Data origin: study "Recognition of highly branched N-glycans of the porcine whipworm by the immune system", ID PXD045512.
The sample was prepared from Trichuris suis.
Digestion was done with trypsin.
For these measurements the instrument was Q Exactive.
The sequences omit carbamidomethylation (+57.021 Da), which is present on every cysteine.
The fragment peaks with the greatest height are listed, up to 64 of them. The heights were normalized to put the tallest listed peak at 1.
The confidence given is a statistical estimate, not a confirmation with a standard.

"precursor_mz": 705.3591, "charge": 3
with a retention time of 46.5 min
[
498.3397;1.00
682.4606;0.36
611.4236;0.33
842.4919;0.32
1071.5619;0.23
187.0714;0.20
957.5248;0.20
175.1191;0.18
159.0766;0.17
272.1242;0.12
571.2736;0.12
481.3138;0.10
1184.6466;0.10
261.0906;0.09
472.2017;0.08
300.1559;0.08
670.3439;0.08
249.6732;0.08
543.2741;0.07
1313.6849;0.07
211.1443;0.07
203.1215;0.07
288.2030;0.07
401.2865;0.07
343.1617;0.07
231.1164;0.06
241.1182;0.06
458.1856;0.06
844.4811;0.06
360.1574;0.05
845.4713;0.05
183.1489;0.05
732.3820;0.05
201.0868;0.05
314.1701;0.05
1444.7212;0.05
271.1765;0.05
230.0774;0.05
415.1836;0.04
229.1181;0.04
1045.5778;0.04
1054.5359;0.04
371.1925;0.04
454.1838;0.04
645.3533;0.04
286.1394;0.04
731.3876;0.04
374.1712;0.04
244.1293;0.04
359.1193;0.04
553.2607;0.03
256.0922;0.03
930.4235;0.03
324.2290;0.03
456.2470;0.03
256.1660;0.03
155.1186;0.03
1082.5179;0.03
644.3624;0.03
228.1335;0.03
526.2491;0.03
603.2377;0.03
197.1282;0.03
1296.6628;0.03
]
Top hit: DALDGVVMELNDCALPLLR
Reliability: 99%
Modified residues: only the fixed ones
Elemental formula: C90H152N24O30S2
Calculated monoisotopic mass: 2113.0548 Da
Precursor mass error: +0.3 ppm
From protein: Malate dehydrogenase (M513_08209, A0A085N797)
Location: 48-66
Protein's organism: Trichuris suis
Residues whose order the peaks leave open: D1-A2
Annotation:
[
498.3397;1.00 <y4>
682.4606;0.36 <y6>
611.4236;0.33 <y5>
842.4919;0.32 <y7>
1071.5619;0.23 <y9>
187.0714;0.20 <b2>
957.5248;0.20 <y8>
175.1191;0.18 <y1>
159.0766;0.17 <a2>
272.1242;0.12 <internal-DGV>
571.2736;0.12 <b6>
481.3138;0.10 <y4-NH3>
1184.6466;0.10 <y10>
261.0906;0.09 <internal-ME>
472.2017;0.08 <b5>
300.1559;0.08 <b3>
670.3439;0.08 <b7>
249.6732;0.08 <y4++>
543.2741;0.07 <a6>
1313.6849;0.07 <y11>
211.1443;0.07 <internal-LP>
203.1215;0.07 <internal-VM-CO>
288.2030;0.07 <y2>
401.2865;0.07 <y3>
343.1617;0.07 <internal-LND>
231.1164;0.06 <internal-VM>
241.1182;0.06 <none>
458.1856;0.06 <none>
844.4811;0.06 <none>
360.1574;0.05 <internal-VME>
845.4713;0.05 <none>
183.1489;0.05 <internal-LP-CO>
732.3820;0.05 <none>
201.0868;0.05 <none>
314.1701;0.05 <none>
1444.7212;0.05 <y12>
271.1765;0.05 <y2-NH3>
230.0774;0.05 <internal-ND>
415.1836;0.04 <b4>
229.1181;0.04 <internal-LD>
1045.5778;0.04 <none>
1054.5359;0.04 <y9-NH3>
371.1925;0.04 <internal-DGVV>
454.1838;0.04 <none>
645.3533;0.04 <none>
286.1394;0.04 <internal-LDG>
731.3876;0.04 <none>
374.1712;0.04 <internal-MEL>
244.1293;0.04 <none>
359.1193;0.04 <none>
553.2607;0.03 <b6-H2O>
256.0922;0.03 <none>
930.4235;0.03 <b9>
324.2290;0.03 <internal-LPL>
456.2470;0.03 <none>
256.1660;0.03 <internal-GVV>
155.1186;0.03 <none>
1082.5179;0.03 <none>
644.3624;0.03 <none>
228.1335;0.03 <internal-LN>
526.2491;0.03 <none>
603.2377;0.03 <none>
197.1282;0.03 <none>
1296.6628;0.03 <y11-NH3>
]